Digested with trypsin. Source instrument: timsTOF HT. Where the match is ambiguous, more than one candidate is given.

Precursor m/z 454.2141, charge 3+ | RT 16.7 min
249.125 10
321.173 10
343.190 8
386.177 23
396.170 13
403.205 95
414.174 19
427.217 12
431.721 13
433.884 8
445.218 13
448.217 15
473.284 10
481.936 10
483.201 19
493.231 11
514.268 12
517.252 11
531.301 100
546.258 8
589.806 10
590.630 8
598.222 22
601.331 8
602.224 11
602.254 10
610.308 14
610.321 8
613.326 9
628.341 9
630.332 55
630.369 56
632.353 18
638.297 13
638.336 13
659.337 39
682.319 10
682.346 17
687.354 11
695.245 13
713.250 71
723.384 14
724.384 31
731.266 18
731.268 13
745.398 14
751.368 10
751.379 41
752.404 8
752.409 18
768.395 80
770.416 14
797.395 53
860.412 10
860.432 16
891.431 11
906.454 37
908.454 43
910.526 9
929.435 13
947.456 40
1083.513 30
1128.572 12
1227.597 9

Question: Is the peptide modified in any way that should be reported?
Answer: No, none.

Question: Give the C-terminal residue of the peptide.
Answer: Arginine, symbol R.

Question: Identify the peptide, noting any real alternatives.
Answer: EFHSDDVKNNR
Probability correct: 99%

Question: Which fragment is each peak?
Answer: 403.205: y3, 531.301: y4, 630.369: y5, 745.398: y6, 860.432: y7, 947.456: y8, 414.174: b3, 731.266: b6, 514.268: y4-NH3, 929.435: y8-H2O, 396.170: b3-H2O, 483.201: b4-H2O, 598.222: b5-H2O, 713.250: b6-H2O, 249.125: a2

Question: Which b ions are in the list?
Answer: b3 and b6.

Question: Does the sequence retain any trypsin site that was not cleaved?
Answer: The number of missed sites is 1: after K8.

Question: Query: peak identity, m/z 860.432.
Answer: The peak at m/z 860.432 is the ion y7, which here means the last 7 residues (DDVKNNR), charge 1+.

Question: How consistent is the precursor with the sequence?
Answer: Since the calculated m/z is 454.2129, the error works out to +2.7 ppm.